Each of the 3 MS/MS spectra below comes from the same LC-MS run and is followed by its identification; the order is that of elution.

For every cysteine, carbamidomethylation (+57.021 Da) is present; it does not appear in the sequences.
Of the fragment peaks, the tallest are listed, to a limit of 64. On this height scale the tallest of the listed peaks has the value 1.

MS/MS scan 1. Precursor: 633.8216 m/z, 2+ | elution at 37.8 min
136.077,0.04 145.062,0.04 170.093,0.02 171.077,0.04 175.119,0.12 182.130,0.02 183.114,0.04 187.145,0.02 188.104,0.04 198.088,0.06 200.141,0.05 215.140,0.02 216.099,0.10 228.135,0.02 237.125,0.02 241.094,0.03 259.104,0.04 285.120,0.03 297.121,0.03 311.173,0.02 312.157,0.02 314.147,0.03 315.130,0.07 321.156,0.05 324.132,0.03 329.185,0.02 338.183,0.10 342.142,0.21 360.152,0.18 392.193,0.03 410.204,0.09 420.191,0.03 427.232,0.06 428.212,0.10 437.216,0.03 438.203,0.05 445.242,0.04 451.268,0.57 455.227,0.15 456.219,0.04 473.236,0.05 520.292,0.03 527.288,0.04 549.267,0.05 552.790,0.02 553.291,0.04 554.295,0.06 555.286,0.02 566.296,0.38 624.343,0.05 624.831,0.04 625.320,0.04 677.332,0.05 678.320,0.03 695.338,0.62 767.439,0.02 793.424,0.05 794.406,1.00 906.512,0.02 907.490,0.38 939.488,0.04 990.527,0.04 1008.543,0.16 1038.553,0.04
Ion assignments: imm Y at 136.077 | b2 at 145.062 | y1 at 175.119 | int. TL-CO at 187.145 | int. NT-CO at 188.104 | int. NT-H2O at 198.088 | int. TL at 215.140 | int. NT at 216.099 | b3-H2O at 241.094 | b3 at 259.104 | int. NTL-H2O at 311.173 | y2-NH3 at 321.156 | int. NTL at 329.185 | y2 at 338.183 | b4-H2O at 342.142 | b4 at 360.152 | y7-H2O++ at 445.242 | y3 at 451.268 | b5-H2O at 455.227 | b5 at 473.236 | y4-NH3 at 549.267 | y9-H2O++ at 552.790 | b6-H2O at 554.295 | y4 at 566.296 | y5-H2O at 677.332 | y5 at 695.338 | y6 at 794.406 | y7 at 907.490 | y8-H2O at 990.527 | y8 at 1008.543
ID: GSNTLVEN(deam)LYR
Chance of being right: 0.99
Chemical formula: C54H87N15O20
Error: +2.7 ppm
Protein match: Alpha-1,4-N-acetylglucosaminyltransferase (A4GNT, Q9UNA3)
Species: Homo sapiens
Measured neutral mass: 1265.629 Da
Residues whose order the peaks leave open: G1-S2

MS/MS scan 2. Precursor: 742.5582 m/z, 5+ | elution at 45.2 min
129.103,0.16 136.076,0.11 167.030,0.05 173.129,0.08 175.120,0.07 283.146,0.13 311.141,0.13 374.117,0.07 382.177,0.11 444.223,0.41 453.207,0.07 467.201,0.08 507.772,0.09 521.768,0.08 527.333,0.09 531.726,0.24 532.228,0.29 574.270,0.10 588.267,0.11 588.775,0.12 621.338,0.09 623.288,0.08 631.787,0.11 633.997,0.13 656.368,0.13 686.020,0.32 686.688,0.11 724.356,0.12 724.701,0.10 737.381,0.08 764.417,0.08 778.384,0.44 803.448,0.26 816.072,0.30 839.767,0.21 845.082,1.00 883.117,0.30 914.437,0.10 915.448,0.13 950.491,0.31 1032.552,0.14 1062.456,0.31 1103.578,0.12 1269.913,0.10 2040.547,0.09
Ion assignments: imm Y at 136.076 | y1 at 175.120 | y4 at 444.223 | b8++ at 467.201 | y9++ at 521.768 | b9++ at 531.726 | b9++ isotope at 532.228 | b10++ at 588.267 | b11++ at 631.787 | y19+++ at 778.384 | y20+++ at 816.072 | y21+++ at 845.082 | y8 at 914.437 | y8 isotope at 915.448 | b9 at 1062.456
ID: AKKDDMDEEISIYDGRWEIEELKENQVPGDR at M+1
Chance of being right: 0.90
Chemical formula: C158H247N43O58S
Protein match: Calmegin (CLGN, O14967)
Species: Homo sapiens
Measured neutral mass: 3707.755 Da (M+1 peak)
Residues whose order the peaks leave open: A1-E8, Y13-L22, E24-V27, P28-D30

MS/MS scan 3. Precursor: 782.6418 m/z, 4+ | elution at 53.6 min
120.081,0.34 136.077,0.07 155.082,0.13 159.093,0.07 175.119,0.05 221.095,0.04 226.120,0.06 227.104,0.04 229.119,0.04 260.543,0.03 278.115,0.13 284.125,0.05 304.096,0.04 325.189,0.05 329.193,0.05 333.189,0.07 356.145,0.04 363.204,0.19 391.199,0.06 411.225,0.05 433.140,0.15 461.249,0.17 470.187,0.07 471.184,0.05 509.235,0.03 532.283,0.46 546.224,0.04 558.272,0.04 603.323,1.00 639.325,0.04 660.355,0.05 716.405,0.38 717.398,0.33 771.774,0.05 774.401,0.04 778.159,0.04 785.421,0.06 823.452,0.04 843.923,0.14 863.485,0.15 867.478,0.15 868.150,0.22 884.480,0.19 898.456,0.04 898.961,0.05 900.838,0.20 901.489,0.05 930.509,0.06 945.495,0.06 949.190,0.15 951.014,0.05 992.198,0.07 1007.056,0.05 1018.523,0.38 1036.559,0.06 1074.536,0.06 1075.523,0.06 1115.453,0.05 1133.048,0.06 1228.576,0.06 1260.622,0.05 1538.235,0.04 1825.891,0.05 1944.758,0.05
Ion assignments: imm F at 120.081 | imm Y at 136.077 | y1 at 175.119 | b2 at 221.095 | int. PE at 227.104 | b3 at 278.115 | y3 at 333.189 | int. PEE at 356.145 | a4 at 363.204 | b4 at 391.199 | y4 at 461.249 | y5 at 532.283 | y6 at 603.323 | y7 at 716.405 | y8 at 863.485 | y16-NH3++ at 898.456 | y16-NH3++ isotope at 898.961 | y18++ at 1007.056 | b19++ at 1075.523 | b10 at 1115.453 | b20++ at 1133.048 | b11 at 1228.576
ID: YGGIYMDTDVISIRPIPEEN(deam)FLAAQASR
Chance of being right: 0.90
Chemical formula: C139H215N35O45S
Error: +1.6 ppm
Protein match: Alpha-1,4-N-acetylglucosaminyltransferase (A4GNT, Q9UNA3)
Species: Homo sapiens
Measured neutral mass: 3126.538 Da
Residues whose order the peaks leave open: Y1-G2, Y5-V10, S12-E19, A26-S27

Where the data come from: This one is from Homo sapiens. Proteolysis was carried out with trypsin. Peptides were fragmented with HCD.